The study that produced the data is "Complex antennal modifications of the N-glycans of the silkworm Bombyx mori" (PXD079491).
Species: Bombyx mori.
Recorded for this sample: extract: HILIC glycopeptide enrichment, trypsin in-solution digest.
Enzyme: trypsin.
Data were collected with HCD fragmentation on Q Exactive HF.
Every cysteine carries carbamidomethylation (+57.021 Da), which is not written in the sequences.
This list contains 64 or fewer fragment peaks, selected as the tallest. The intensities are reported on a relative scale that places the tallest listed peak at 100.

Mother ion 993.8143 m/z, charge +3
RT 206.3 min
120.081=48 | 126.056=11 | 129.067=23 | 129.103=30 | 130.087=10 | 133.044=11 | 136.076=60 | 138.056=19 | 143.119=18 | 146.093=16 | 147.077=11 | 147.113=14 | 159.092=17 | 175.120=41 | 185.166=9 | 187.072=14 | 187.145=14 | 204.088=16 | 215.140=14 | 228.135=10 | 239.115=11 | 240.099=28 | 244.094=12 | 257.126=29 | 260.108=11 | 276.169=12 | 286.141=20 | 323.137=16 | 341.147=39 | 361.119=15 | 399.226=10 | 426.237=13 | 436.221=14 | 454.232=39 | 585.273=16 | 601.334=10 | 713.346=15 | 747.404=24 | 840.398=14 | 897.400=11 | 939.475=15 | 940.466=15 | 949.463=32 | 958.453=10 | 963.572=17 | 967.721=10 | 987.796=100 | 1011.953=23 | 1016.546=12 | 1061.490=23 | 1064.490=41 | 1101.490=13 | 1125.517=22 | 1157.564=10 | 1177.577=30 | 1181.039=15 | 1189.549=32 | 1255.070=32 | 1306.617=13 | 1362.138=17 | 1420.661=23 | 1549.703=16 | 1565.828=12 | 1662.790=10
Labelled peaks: 175.120 -> y_1+ +R, 747.404 -> y_6+, 949.463 -> y_8+ +SD, 1064.490 -> y_9+ +D, 1177.577 -> y_10+ +L, 1306.617 -> y_11+ +E, 1420.661 -> y_12+ +N, 1549.703 -> y_13+ +E, 1662.790 -> y_14+ +L, 1011.953 -> y_17++ +CAE, 1061.490 -> y_18++ +V, 1125.517 -> y_19++ +Q, 1189.549 -> y_20++ +Q, 1255.070 -> y_21++ +M, 1362.138 -> y_23++ +TL, 257.126 -> b_2+ +QQ, 1181.039 -> y_20-NH3++, 239.115 -> b_2-H2O+, 240.099 -> b_2-NH3+, 341.147 -> b_3-NH3+, 454.232 -> b_4-NH3+, 585.273 -> b_5-NH3+, 939.475 -> b_8-H2O+, 940.466 -> b_8-NH3+, 987.796 -> precursor-H2O+++, 187.145 -> int(TL-CO), 215.140 -> int(TL), 228.135 -> int(QV), 244.094 -> int(EN), 260.108 -> int(MQ), 361.119 -> int(CAE), 133.044 -> C(cam) immonium
Possible peptides:
  QQTLMQQVCAELENELDSDSEEVKR - 99%
Mods: only the fixed ones
Molecular formula: C120H199N35O49S2
Calculated mass: 2978.3597 Da
Backbone bonds with an ion: 15 of 24
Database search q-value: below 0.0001
Protein match: Peroxin-19 (101743537, A0A8R2AHG6)
Protein positions: 220-244
Organism: Bombyx mori
Measured neutral mass: 2978.421 Da
Order taken from the database: T3-L4, C9-E11, S18-D19, S20-K24